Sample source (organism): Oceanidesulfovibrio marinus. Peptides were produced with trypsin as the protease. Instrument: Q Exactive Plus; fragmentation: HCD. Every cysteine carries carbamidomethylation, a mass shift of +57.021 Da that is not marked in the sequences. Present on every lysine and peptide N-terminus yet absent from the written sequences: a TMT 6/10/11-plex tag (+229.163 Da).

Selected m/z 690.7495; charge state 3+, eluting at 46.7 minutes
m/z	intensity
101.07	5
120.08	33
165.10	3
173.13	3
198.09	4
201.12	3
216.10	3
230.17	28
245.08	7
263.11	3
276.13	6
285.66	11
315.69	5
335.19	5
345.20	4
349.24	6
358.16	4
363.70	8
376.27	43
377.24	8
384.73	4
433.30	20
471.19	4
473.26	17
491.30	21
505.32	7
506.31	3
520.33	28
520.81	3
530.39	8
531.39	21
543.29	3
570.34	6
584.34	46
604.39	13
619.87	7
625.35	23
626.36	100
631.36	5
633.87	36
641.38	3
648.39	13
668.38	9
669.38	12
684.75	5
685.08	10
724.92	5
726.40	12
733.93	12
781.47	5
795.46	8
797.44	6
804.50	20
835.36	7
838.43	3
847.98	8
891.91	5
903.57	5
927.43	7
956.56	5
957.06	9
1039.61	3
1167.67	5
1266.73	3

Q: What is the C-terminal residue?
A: Lysine, written K.

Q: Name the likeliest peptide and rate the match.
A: GVRPESLAQVLSLDK
Confidence: firm

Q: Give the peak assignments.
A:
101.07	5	imm(Q)
120.08	33	?
165.10	3	?
173.13	3	?
198.09	4	?
201.12	3	?
216.10	3	?
230.17	28	tag ion
245.08	7	?
263.11	3	?
276.13	6	?
285.66	11	?
315.69	5	?
335.19	5	?
345.20	4	?
349.24	6	?
358.16	4	?
363.70	8	?
376.27	43	y1
377.24	8	?
384.73	4	b5++
433.30	20	?
471.19	4	?
473.26	17	?
491.30	21	y2
505.32	7	?
506.31	3	?
520.33	28	?
520.81	3	?
530.39	8	?
531.39	21	?
543.29	3	?
570.34	6	?
584.34	46	b9++
604.39	13	y3
619.87	7	?
625.35	23	b10-NH3++
626.36	100	?
631.36	5	?
633.87	36	b10++
641.38	3	?
648.39	13	?
668.38	9	?
669.38	12	?
684.75	5	precursor-H2O+++
685.08	10	precursor-NH3+++
724.92	5	b12-H2O++
726.40	12	?
733.93	12	b12++
781.47	5	b13-H2O++
795.46	8	?
797.44	6	?
804.50	20	y5
835.36	7	?
838.43	3	?
847.98	8	b14++
891.91	5	?
903.57	5	y6
927.43	7	?
956.56	5	?
957.06	9	?
1039.61	3	b8
1167.67	5	b9
1266.73	3	b10

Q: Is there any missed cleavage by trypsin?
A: Zero missed sites.

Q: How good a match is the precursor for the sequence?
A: Expected m/z 690.7490; deviation +0.8 ppm.